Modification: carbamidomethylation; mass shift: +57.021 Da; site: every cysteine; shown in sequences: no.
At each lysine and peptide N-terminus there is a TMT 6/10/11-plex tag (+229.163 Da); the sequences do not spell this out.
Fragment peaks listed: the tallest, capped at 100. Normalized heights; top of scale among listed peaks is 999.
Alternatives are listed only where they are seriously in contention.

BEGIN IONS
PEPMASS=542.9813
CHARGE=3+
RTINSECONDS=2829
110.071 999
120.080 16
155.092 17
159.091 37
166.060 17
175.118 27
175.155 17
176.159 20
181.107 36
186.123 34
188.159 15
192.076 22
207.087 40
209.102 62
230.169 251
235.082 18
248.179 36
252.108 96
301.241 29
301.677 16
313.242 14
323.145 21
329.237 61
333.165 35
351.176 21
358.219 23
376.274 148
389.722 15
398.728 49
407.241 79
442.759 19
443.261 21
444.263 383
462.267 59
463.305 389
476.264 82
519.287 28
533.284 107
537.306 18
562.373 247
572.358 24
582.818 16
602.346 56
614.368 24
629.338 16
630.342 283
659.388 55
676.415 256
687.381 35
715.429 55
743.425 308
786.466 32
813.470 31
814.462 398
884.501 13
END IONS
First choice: VN[Deamidated]WLAHNVSK
Reliability: very high
Modifications: deamidation on N2
Elemental formula: C69[13C]8H121N17[15N]2O19
Intensity explained: 89%
Backbone bonds with an ion: 9 of 9
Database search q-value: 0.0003
Observed mass: 1625.922 Da
Peak identities:
ion	m/z
immonium H	110.071
b5	814.462
y2	463.305
b2	444.263
b4	743.425
b3	630.342
y4	676.415
intact tag	230.169
y3	562.373
y1	376.274
b7++	533.284
HN internal	252.108
b6++	476.264
y5++	407.241
AH internal	209.102
b1	329.237
a3	602.346
y4-NH3	659.388
a4	715.429
y5-NH3++	398.728
immonium W	159.091
AH-CO internal	181.107
a5	786.466
y5	813.470
a1	301.241
AHN internal	323.145
HNV internal	351.176
y6++ M+1	443.261
y6++	442.759
p-NH3+++	537.306
b8++	582.818

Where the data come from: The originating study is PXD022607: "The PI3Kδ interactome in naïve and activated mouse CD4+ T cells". This one is from Mus musculus. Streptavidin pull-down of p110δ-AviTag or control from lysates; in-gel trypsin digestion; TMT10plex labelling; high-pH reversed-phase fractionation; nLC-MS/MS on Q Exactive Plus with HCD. Sample conditions: material: CD4+ T cell blasts; extract: streptavidin affinity purification; mixed: p110δ-AviTag vs control pull-down, unstimulated vs TCR-stimulated. The sample was digested using trypsin. Acquisition details: instrument Q Exactive Plus, fragmentation HCD.